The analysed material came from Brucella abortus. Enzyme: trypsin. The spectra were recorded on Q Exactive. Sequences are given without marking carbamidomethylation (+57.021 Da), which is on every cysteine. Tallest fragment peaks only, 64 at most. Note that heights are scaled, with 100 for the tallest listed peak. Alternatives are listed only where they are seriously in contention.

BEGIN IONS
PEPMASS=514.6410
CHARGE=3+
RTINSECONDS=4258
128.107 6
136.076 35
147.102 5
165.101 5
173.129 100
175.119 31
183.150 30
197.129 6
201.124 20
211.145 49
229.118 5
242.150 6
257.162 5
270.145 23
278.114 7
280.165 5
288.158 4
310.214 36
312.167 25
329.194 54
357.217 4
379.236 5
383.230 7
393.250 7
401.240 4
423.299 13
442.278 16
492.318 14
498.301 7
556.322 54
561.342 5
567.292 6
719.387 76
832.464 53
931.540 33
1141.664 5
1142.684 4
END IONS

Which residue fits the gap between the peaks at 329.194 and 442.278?
A residue mass of 113.084, that of leucine or isoleucine (L/I), matches the observed gap of 113.084.

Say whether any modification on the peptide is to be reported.
None to report.

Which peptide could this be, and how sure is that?
SISIPLVIYNIPGR
Estimated confidence: near certain

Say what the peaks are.
175.119  y1 +R
329.194  y3 +PG
165.101  y3^2
442.278  y4 +I
556.322  y5 +N
719.387  y6 +Y
832.464  y7 +I
931.540  y8 +V
201.124  b2 +SI
288.158  b3 +S
401.240  b4 +I
312.167  y3-17
270.145  b3-18
383.230  b4-18
173.129  a2
183.150  int(IP-28)
211.145  int(IP)
278.114  int(YN)
310.214  int(PLV)
423.299  int(IPLV)
136.076  immonium Y